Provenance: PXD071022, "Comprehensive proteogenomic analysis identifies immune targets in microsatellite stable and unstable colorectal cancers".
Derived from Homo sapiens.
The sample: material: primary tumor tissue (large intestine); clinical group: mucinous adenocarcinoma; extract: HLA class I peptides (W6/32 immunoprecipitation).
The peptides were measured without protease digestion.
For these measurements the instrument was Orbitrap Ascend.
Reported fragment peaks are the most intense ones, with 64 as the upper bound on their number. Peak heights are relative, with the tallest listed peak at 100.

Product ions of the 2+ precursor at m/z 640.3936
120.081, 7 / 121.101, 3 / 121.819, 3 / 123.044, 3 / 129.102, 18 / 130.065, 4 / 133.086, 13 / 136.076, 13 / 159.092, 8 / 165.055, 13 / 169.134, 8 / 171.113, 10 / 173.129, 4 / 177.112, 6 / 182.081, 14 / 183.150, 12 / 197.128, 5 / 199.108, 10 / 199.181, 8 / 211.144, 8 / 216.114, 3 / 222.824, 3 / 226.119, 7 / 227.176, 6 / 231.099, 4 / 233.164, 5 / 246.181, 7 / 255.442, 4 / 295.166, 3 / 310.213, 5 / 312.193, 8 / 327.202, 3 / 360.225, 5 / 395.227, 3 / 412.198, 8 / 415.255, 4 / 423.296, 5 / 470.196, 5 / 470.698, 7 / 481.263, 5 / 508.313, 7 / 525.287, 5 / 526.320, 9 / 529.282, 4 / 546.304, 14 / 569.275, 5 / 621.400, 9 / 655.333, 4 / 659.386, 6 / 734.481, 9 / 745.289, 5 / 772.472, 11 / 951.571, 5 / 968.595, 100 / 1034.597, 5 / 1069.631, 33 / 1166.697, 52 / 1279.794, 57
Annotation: 968.595 y8 | 1166.697 y10 | 1069.631 y9 | 546.304 y4 | 183.150 a2 | 772.472 y6 | 199.108 internal PT | 171.113 internal PT-CO | 734.481 b7 | 526.320 y9-H2O++ | 621.400 b6 | 199.181 internal LI-CO | 211.144 b2 | 312.193 b3 | 159.092 immonium W | 169.134 internal PV-CO | 508.313 b5 | 246.181 y2 | 227.176 internal LI | 659.386 y5 | 360.225 y3 | 1034.597 b9 | 197.128 internal PV | 310.213 internal PVL | 423.296 internal PVLI | 951.571 y8-NH3 | 529.282 y4-NH3 | 395.227 internal PTPV
Assignment: IPTPVLIWNKV (very high)
Formula: C63H102N14O14 | Theoretical neutral mass: 1278.7700 Da | Precursor error: +2.1 ppm | Share of listed intensity explained: 61% | Cleavages seen: 8 of 10 | Protein's organism: Homo sapiens | Observed mass: 1278.773 Da | Order not shown by the fragments: P4-V5, K10-V11